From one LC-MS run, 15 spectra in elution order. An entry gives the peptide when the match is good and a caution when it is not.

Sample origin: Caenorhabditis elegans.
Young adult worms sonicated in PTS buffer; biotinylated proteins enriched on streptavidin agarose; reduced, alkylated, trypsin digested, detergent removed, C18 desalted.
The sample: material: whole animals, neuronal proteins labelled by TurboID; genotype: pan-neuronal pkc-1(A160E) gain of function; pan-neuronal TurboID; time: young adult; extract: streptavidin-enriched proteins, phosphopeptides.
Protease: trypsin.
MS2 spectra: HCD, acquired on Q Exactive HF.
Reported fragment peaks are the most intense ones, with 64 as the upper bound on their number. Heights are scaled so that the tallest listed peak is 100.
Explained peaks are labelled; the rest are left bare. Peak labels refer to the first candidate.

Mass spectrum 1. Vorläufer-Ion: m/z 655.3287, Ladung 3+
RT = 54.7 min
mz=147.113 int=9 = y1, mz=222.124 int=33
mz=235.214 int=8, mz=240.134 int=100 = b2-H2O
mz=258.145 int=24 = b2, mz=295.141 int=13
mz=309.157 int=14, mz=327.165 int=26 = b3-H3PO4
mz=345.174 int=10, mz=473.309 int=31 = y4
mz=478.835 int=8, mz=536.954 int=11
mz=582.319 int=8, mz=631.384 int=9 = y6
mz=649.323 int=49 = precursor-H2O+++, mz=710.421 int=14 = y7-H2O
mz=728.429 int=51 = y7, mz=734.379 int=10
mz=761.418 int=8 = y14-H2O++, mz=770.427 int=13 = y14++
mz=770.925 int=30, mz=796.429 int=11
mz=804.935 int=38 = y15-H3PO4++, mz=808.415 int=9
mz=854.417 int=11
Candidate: EKS[Phospho]PQTVEEKPASPTKK
Probability: 0.70
Runners-up: EKSPQT[Phospho]VEEKPASPTKK (confidence 0.10); EKSPQTVEEKPAS[Phospho]PTKK (confidence 0.10)
Too few site-determining ions to place the modification firmly.
Protein's organism: Caenorhabditis elegans

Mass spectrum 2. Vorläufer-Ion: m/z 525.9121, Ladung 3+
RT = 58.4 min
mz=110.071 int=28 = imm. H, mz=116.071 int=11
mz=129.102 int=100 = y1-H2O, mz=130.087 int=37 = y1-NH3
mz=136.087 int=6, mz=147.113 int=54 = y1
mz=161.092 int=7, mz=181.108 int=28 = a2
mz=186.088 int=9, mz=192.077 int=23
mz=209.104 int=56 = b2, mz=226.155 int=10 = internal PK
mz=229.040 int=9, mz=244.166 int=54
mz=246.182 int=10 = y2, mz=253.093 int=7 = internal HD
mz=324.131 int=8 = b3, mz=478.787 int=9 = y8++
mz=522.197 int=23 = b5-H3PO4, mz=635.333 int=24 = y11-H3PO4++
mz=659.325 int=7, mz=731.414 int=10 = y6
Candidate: AHDES[Phospho]PKQM[Oxidation]PLVK
Probability: 0.95
Mods: phosphorylation on S5 and oxidation on M9
Chemical formula: C64H107N18O24PS
Bond coverage: 6 of 12
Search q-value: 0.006
Protein's organism: Caenorhabditis elegans
Order not fixed by the main ion series: A1-H2, E4-S5, P6-K7, Q8-L11

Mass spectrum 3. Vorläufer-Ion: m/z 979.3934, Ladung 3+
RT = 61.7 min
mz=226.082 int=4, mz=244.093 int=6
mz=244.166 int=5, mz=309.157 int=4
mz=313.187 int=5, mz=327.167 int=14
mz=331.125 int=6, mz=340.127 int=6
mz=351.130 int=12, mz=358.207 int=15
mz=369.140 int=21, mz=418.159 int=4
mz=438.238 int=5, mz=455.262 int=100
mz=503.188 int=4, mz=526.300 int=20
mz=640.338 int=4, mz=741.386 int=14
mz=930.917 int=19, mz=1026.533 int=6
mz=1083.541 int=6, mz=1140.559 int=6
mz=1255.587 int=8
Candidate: none found

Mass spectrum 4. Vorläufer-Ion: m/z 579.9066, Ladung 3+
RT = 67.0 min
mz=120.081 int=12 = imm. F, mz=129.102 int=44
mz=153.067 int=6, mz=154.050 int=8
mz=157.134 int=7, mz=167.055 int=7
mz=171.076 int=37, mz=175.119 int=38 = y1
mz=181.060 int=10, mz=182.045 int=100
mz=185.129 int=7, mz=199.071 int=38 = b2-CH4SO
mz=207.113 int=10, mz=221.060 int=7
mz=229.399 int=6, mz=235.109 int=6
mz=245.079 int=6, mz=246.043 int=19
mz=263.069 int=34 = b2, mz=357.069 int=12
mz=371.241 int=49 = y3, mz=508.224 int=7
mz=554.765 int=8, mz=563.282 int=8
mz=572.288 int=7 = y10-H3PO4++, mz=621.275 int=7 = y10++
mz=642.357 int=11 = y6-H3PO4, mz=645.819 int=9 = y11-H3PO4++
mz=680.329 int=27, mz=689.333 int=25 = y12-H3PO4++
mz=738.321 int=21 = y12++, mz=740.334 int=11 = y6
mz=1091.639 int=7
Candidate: DM[Oxidation]SFDEEKTTS[Phospho]PVR
Probability: 0.70
Runners-up: DM[Oxidation]SFDEEKT[Phospho]TSPVR (confidence 0.10); DM[Oxidation]SFDEEKTT[Phospho]SPVR (confidence 0.10)
Too few site-determining ions to place the modification firmly.
Protein's organism: Caenorhabditis elegans

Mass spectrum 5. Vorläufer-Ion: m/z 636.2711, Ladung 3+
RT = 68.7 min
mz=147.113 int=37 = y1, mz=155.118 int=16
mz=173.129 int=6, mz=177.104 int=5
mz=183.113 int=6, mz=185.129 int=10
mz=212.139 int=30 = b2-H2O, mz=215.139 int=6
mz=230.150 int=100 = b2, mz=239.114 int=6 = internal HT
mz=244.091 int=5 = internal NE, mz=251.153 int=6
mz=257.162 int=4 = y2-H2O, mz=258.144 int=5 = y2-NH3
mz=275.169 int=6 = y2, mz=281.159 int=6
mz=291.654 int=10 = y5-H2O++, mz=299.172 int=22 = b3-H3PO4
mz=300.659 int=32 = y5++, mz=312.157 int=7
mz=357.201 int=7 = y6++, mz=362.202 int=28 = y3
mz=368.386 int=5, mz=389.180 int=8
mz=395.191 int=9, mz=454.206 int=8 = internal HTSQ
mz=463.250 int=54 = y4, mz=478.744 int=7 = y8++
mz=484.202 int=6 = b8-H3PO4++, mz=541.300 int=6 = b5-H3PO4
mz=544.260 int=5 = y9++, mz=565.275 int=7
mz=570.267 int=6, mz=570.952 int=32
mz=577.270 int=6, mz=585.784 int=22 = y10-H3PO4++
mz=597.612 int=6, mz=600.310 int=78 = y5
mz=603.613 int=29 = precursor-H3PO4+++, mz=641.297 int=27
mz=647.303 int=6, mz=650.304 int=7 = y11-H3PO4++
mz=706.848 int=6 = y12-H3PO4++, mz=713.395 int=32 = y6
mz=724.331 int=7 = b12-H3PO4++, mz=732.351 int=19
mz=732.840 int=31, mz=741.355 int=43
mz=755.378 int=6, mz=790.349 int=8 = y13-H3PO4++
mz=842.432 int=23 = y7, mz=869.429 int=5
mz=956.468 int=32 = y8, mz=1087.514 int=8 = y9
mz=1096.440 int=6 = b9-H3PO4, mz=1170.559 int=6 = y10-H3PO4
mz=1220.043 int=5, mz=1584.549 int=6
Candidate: TKS[Phospho]IET[Phospho]MNEIHTSQK
Probability: 0.95
Mods: phosphorylation on S3 and phosphorylation on T6
Chemical formula: C72H125N21O33P2S
Bond coverage: 10 of 14
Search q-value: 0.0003
Protein's organism: Caenorhabditis elegans
Order not fixed by the main ion series: T1-K2, S3-T6

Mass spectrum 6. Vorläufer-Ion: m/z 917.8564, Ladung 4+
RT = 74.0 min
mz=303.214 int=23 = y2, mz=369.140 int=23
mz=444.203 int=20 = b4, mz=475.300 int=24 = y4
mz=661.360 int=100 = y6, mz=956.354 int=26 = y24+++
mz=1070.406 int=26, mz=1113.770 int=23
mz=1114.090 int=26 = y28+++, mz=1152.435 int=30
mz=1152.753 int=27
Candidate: TLNDQETFC[Carbamidomethyl]HEEEEDEDQTNSSS[Phospho]SDGEATKR
Probability: 0.10
Runners-up: TLNDQETFC[Carbamidomethyl]HEEEEDEDQTNSS[Phospho]SSDGEATKR (confidence 0.10); TLNDQETFC[Carbamidomethyl]HEEEEDEDQTNS[Phospho]SSSDGEATKR (confidence 0.10); TLNDQETFC[Carbamidomethyl]HEEEEDEDQTNSSSS[Phospho]DGEATKR (confidence 0.05)
Too few site-determining ions to place the modification firmly.

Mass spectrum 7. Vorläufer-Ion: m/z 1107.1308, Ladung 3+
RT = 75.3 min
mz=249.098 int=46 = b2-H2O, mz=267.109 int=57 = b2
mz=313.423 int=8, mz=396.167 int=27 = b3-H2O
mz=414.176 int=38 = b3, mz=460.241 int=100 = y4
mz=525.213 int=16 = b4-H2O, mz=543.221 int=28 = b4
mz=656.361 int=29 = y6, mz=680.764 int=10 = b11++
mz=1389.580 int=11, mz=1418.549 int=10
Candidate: EHFEPEDDHSHVVESQEYSASGS[Phospho]PVPSEK
Probability: 0.35
Runners-up: EHFEPEDDHSHVVESQEYSAS[Phospho]GSPVPSEK (confidence 0.10); EHFEPEDDHSHVVESQEYS[Phospho]ASGSPVPSEK (confidence 0.10)
Too few site-determining ions to place the modification firmly.

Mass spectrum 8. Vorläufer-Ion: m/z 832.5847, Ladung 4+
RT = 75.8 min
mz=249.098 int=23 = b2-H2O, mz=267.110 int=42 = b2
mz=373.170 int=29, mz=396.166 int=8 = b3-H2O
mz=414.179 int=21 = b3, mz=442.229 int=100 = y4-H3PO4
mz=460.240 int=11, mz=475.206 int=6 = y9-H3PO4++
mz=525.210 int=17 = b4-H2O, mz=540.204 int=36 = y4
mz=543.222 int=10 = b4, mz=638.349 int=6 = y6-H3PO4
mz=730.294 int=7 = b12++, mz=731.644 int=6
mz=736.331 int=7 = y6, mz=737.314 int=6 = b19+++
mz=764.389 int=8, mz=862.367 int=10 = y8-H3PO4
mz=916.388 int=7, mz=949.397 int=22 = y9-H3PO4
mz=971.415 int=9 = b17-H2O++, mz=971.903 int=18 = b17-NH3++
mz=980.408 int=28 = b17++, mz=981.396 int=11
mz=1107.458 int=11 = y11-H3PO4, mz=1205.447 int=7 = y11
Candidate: EHFEPEDDHSHVVGSQEYSASGS[Phospho]PVPS[Phospho]EK
Probability: 0.80
Runners-up: EHFEPEDDHSHVVGSQEYSAS[Phospho]GSPVPS[Phospho]EK (confidence 0.10)
Too few site-determining ions to place the modification firmly.
Protein's organism: Caenorhabditis elegans

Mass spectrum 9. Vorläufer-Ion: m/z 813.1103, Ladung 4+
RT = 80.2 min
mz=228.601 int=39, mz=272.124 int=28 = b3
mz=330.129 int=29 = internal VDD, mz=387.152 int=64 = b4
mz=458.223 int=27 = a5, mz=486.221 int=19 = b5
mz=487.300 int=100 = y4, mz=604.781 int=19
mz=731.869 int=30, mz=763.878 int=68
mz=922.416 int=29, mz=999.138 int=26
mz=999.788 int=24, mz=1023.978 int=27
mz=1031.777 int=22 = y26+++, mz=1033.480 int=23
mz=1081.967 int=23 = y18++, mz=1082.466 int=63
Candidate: GVDDVEQSEKPEGIEEMQHYHASS[Phospho]PSKR
Probability: 0.45
Runners-up: GVDDVEQSEKPEGIEEMQHYHAS[Phospho]SPSKR (confidence 0.10)
Too few site-determining ions to place the modification firmly.

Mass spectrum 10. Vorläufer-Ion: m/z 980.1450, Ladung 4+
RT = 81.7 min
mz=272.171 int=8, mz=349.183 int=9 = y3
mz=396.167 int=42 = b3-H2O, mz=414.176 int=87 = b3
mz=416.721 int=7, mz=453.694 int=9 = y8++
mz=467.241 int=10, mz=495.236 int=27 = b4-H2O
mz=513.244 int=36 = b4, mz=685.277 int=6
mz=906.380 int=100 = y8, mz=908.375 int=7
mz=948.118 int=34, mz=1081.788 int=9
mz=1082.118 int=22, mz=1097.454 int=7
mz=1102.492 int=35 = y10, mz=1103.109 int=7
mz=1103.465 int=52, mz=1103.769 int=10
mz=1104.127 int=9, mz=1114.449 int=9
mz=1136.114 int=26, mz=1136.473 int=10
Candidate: EHFVPDDEIDSEHM[Oxidation]NESDKYASGS[Phospho]PVPSEEDSSR
Probability: 0.30
Runners-up: EHFVPDDEIDSEHM[Oxidation]NESDKYAS[Phospho]GSPVPSEEDSSR (confidence 0.05); EHFVPDDEIDSEHM[Oxidation]NESDKY[Phospho]ASGSPVPSEEDSSR (confidence 0.05); EHFVPDDEIDSEHM[Oxidation]NES[Phospho]DKYASGSPVPSEEDSSR (confidence 0.05)
Too few site-determining ions to place the modification firmly.

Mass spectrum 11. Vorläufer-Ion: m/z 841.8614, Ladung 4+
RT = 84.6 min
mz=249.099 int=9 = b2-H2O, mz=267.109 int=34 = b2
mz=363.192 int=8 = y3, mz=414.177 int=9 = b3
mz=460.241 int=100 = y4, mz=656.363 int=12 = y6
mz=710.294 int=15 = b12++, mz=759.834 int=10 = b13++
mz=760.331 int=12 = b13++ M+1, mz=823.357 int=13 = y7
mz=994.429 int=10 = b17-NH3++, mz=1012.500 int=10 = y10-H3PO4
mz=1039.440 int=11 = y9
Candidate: EHFEPEDDHSPVVQTQEYSASES[Phospho]PVPSEK
Probability: 0.90
Mods: phosphorylation on S23
Chemical formula: C141H207N36O58P
Bond coverage: 9 of 28
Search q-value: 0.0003
Protein's organism: Caenorhabditis elegans
Order not fixed by the main ion series: E1-H2, E4-V12, Q14-A20, S21-E22, P24-V25, S27-K29

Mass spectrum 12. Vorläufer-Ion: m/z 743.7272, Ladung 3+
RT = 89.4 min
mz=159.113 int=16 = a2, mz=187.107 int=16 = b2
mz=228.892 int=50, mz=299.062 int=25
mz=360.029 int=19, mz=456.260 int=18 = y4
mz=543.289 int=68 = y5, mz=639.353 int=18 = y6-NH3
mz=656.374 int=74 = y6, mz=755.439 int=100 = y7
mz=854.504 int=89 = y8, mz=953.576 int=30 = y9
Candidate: SVSTHTAKS[Phospho]PSLVVVISPSPR
Probability: 0.50
Runners-up: SVS[Phospho]THTAKSPSLVVVISPSPR (confidence 0.10); SVSTHTAKSPS[Phospho]LVVVISPSPR (confidence 0.10); SVST[Phospho]HTAKSPSLVVVISPSPR (confidence 0.05)
Too few site-determining ions to place the modification firmly.

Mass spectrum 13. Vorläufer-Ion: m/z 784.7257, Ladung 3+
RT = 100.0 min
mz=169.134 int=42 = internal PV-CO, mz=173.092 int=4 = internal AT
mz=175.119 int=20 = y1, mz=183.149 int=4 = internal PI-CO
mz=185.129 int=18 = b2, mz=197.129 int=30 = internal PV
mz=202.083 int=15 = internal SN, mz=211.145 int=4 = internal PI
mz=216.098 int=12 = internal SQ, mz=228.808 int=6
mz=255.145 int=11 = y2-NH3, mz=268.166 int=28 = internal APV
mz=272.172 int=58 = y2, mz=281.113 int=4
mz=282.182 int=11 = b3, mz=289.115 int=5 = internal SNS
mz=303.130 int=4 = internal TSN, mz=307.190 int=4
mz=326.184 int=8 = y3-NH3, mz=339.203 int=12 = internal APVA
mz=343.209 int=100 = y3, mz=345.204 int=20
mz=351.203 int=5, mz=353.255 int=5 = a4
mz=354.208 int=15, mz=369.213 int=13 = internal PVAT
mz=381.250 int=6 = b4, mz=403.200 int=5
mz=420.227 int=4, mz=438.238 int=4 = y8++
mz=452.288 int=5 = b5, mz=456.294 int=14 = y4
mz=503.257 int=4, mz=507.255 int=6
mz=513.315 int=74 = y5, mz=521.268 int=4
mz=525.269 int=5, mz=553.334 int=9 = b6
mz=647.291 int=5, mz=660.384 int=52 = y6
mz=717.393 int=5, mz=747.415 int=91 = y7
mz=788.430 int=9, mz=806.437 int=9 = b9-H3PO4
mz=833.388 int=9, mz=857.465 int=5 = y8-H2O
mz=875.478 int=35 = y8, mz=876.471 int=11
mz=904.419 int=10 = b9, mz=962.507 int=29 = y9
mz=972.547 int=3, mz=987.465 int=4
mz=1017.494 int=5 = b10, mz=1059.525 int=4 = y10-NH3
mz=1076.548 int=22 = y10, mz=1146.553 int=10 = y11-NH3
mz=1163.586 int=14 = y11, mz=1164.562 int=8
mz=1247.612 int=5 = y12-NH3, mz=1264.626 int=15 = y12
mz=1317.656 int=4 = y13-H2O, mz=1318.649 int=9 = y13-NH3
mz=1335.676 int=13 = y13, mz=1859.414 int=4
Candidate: IAPVATSS[Phospho]PIATSNSQSFGIAPR
Probability: 0.70
Runners-up: IAPVATS[Phospho]SPIATSNSQSFGIAPR (confidence 0.25)
Too few site-determining ions to place the modification firmly.
Protein's organism: Caenorhabditis elegans

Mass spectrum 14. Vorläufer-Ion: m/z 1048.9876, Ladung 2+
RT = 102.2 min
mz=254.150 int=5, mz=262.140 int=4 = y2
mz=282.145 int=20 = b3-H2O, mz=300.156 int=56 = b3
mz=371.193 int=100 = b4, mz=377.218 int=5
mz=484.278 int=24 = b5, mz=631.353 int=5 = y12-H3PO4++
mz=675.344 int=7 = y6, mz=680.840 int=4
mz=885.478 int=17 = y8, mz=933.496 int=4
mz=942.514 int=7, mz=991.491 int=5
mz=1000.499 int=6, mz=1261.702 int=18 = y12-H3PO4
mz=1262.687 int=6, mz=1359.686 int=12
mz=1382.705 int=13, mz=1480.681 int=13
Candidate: [Acetyl]-ASVAISS[Phospho]PPLS[Phospho]PLGNNKDK
Probability: 0.75
Runners-up: [Acetyl]-ASVAIS[Phospho]SPPLS[Phospho]PLGNNKDK (confidence 0.10)
Too few site-determining ions to place the modification firmly.
Protein's organism: Caenorhabditis elegans

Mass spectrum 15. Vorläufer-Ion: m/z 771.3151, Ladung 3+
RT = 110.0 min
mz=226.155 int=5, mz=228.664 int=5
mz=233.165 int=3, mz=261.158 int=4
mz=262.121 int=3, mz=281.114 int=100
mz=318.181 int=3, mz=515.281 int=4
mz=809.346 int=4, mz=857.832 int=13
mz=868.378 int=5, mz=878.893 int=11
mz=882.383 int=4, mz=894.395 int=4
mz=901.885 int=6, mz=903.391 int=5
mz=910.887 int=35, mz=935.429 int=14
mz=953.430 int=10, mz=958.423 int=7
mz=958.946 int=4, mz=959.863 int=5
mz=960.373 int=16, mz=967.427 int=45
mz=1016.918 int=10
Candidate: no confident match